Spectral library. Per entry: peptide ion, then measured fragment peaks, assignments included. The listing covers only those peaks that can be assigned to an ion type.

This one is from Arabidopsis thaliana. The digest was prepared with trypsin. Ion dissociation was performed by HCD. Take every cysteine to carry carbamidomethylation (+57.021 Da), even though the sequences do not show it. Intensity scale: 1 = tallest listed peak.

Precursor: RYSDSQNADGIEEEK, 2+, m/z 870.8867
147.113 / 0.25 <y1+>; 258.145 / 0.31 <y2-H2O+>; 259.091 / 0.12 <internal EE>; 276.155 / 0.16 <y2+>; 387.188 / 0.29 <y3-H2O+>; 405.197 / 0.12 <y3+>
516.227 / 0.12 <y4-H2O+>; 522.231 / 0.47 <b4+>; 534.240 / 0.15 <y4+>; 704.348 / 0.23 <y6+>; 737.322 / 0.16 <b6+>; 851.368 / 0.21 <b7+>
861.885 / 0.11 <precursor-H2O++>; 862.378 / 0.30 <precursor-NH3++>; 894.406 / 0.17 <a8+>; 922.402 / 0.14 <b8+>; 1020.397 / 0.15 <b9-NH3+>; 1037.427 / 1.00 <b9+>
1077.427 / 0.13 <b10-NH3+>; 1094.448 / 0.76 <b10+>; 1179.535 / 0.43 <a11+>; 1207.529 / 0.34 <b11+>; 1219.542 / 0.12 <y11+>; 1308.577 / 0.15 <a12+>
1336.586 / 0.26 <b12+>; 1437.615 / 0.15 <a13+>; 1465.599 / 0.26 <b13+>; 1566.663 / 0.13 <y14-H2O+>; 1567.637 / 0.11 <y14-NH3+>
ID confidence: high, 99%

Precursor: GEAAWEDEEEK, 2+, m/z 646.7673
129.102 / 0.17 <y1-H2O+>; 130.086 / 0.09 <y1-NH3+>; 143.081 / 0.07 <internal AA>; 147.112 / 0.19 <y1+>; 159.076 / 0.45 <a2+>; 159.091 / 0.28 <Imm-W>
187.071 / 1.00 <b2+>; 258.108 / 0.59 <b3+>; 258.145 / 0.13 <y2-H2O+>; 259.090 / 0.08 <internal EE>; 276.155 / 0.15 <y2+>; 374.119 / 0.12 <internal EDE>
387.184 / 0.13 <y3-H2O+>; 405.198 / 0.11 <y3+>; 474.189 / 0.07 <y7-NH3++>; 516.226 / 0.08 <y4-H2O+>; 534.241 / 0.21 <y4+>; 649.269 / 0.37 <y5+>
760.300 / 0.17 <y6-H2O+>; 778.310 / 0.61 <y6+>; 964.388 / 0.59 <y7+>; 1035.422 / 0.33 <y8+>; 1106.464 / 0.21 <y9+>
ID confidence: high, 99%